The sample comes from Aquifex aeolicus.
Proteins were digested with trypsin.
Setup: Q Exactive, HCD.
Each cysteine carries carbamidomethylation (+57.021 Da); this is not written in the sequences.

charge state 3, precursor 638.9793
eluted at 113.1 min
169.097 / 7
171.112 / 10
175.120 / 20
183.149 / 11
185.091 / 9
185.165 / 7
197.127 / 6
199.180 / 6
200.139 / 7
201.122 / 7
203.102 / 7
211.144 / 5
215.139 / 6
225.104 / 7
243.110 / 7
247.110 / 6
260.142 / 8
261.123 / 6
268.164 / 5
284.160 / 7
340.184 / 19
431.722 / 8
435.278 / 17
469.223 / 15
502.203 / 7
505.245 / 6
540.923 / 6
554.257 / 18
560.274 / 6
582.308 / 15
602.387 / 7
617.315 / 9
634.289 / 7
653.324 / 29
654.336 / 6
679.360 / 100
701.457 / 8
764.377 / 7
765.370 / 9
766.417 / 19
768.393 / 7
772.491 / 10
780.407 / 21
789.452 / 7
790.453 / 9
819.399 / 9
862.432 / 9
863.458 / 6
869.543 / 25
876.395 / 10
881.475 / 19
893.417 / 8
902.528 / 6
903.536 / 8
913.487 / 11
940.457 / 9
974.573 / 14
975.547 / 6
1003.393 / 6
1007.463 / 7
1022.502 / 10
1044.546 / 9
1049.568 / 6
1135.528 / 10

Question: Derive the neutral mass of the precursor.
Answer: 1913.916 Da [(m/z − 1.00728) × 3].

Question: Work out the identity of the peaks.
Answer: 175.120 y1, 469.223 y3, 582.308 y4, 679.360 y5, 340.184 y5^2, 780.407 y6, 1022.502 y9, 260.142 b2, 617.315 b5, 764.377 b6, 893.417 b7, 1007.463 b9, 1135.528 b10, 819.399 y14-H2O^2, 876.395 b7-NH3, 243.110 int(GGQ), 505.245 int(PPYF), 634.289 int(PPYFE)

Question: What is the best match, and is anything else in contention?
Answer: KMPPYFEGGQTPLYMR
Match confidence: very strong
Looks chimeric with: GIEGKPGELYPAVTIAVAK [z=3] - 171.112 b2, 602.387 y6, 701.457 y7, 768.393 b8, 772.491 y8, 869.543 y9, 881.475 b9